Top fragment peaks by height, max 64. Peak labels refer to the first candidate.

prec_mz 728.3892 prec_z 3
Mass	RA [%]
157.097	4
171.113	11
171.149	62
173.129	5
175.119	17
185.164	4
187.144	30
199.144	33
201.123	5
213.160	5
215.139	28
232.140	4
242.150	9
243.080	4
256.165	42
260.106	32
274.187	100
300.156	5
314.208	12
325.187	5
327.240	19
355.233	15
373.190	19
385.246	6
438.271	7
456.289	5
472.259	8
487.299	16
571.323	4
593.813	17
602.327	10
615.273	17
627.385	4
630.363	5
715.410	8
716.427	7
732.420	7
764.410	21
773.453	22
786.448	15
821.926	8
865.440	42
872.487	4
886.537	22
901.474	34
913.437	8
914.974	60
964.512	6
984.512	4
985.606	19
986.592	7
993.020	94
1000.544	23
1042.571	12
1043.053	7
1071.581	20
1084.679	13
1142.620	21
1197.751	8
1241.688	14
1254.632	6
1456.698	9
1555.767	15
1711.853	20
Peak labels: 175.119: y1, 274.187: y2, 630.363: y5, 593.813: y10^2, 764.410: y13^2, 821.926: y14^2, 865.440: y15^2, 914.974: y16^2, 964.512: y17^2, 993.020: y18^2, 199.144: b2, 256.165: b3, 355.233: b4, 1711.853: y15-H2O, 984.512: y18-NH3^2, 171.149: a2, 327.240: a4, 157.097: internal VG, 242.150: internal QL, 300.156: internal LDA
Best hit: VVGVVSDLLDAERAEQLDVR [probable]
Mods: none; Molecular formula: C93H159N27O33; Monoisotopic mass: 2182.1594 Da; Share of listed intensity explained: 52%; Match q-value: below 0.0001; Source protein: Methionine synthase (metH, Q0RU92); Taxon: Frankia alni; Observed mass: 2182.146 Da
Probably co-isolated: TIVAAVDAIDAGIAR/2 at m/z 728.41, with 215.139: b2, 314.208: b3, 385.246: b4, 487.299: y5, 602.327: y6, 715.410: y7, 786.448: y8, 901.474: y9, 1000.544: y10, 1071.581: y11, 1142.620: y12, 1241.688: y13

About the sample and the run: Sampled organism(s): Frankia alni ACN14a. Sample conditions: strain: ACN14a. The peptides result from digestion with trypsin. Data acquired on Q Exactive.